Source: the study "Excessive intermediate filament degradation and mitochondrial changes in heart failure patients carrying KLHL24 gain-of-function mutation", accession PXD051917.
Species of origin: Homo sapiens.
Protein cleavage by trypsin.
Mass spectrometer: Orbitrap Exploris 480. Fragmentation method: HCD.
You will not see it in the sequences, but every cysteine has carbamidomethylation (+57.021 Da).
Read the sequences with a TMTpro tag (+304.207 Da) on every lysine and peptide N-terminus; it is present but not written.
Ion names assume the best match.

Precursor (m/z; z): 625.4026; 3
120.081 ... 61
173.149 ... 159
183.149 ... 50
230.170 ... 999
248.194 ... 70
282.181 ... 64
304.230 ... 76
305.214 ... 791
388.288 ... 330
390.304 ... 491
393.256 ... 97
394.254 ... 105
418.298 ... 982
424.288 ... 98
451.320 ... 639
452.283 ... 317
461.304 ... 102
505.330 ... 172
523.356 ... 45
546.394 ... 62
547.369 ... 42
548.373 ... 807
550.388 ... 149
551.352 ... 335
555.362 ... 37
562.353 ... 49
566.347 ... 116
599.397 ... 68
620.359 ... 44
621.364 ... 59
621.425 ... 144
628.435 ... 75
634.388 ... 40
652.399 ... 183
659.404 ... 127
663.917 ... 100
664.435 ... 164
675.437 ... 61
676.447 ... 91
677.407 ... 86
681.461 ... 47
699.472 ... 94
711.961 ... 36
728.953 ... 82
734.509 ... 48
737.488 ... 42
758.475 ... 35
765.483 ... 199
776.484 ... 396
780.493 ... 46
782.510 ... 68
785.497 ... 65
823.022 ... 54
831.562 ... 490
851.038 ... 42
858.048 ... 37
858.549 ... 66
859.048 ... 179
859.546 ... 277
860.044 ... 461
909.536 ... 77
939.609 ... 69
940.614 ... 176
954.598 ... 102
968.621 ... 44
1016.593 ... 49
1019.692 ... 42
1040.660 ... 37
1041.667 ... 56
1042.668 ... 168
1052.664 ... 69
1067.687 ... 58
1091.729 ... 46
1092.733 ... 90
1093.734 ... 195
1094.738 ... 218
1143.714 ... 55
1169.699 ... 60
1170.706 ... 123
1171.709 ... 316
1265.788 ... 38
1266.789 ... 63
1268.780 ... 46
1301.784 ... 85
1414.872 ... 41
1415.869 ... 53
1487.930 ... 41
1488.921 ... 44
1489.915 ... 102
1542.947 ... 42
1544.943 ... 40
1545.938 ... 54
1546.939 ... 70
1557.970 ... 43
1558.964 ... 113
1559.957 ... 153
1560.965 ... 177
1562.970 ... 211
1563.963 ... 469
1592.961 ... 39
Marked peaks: Imm-F (120.08); whole tag (305.21); a1 (390.30); b1 (418.30); y1 (451.32); b2 (505.33); y2 (548.37); y4^2+ (555.36); b5^2+ (599.40); b3-H2O (634.39); b3 (652.40); y3-H2O (659.40); b6^2+ (663.92); int. LKE (675.44); y7^2+ (728.95); a4 (737.49); b4 (765.48); int. SFLK (780.49)
Suggested sequence: LSFLKEPK [0.99]
Mods: only the fixed ones
Chemical formula: C70[13C]21H151N13[15N]6O21
Calculated monoisotopic mass: 1873.1859 Da
Precursor mass error: +0.1 ppm
Matched intensity: 32%
Backbone bonds with an ion: 7 of 7
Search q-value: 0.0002
Taxon: Homo sapiens
Precursor neutral mass: 1873.186 Da